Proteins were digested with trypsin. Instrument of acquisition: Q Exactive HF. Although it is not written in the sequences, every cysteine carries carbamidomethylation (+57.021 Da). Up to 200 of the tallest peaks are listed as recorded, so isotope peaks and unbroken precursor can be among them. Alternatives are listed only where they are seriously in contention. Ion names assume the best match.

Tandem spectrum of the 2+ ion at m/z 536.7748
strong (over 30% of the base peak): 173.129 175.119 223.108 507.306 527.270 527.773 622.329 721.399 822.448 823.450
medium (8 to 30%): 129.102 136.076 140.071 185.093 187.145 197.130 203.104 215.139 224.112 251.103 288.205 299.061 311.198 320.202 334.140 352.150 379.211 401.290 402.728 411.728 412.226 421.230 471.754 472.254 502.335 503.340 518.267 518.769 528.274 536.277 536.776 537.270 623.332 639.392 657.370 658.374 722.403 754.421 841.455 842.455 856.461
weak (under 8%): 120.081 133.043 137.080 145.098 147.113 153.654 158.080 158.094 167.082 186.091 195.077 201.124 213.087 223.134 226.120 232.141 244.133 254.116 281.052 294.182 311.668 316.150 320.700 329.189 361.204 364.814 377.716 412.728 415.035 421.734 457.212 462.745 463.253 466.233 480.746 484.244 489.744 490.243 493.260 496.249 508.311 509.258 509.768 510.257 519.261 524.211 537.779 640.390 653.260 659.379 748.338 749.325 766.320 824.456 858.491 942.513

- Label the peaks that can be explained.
  175.119 -> y1 +R; 232.141 -> y2 +G; 379.211 -> y3 +F; 507.306 -> y4 +K; 622.329 -> y5 +D; 311.668 -> y5^2; 721.399 -> y6 +V; 361.204 -> y6^2; 822.448 -> y7 +T; 411.728 -> y7^2; 493.260 -> y8^2 +Y; 251.103 -> b2 +SY; 352.150 -> b3 +T; 158.094 -> y1-NH3; 402.728 -> y7-H2O^2; 334.140 -> b3-H2O; 223.108 -> a2; 536.776 -> parent^2; 173.129 -> TV-CO internal; 201.124 -> TV internal; 316.150 -> TVD internal; 120.081 -> imm. F; 136.076 -> imm. Y; 137.080 -> imm. Y M+1; 224.112 -> a2 M+1; 412.226 -> y7^2 M+1; 412.728 -> y7^2 M+2; 508.311 -> y4 M+1; 623.332 -> y5 M+1; 722.403 -> y6 M+1; 823.450 -> y7 M+1; 824.456 -> y7 M+2

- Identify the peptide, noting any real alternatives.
  SYTVDKFGR (confidence 99%)

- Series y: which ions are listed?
  y1, y2, y3, y4, y5, y6, y7 and y8.

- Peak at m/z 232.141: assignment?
  The annotation at m/z 232.141 is y2, which stands for the last 2 residues (GR), charge 1+.

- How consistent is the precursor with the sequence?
  Since the calculated m/z is 536.7747, the error works out to +0.1 ppm.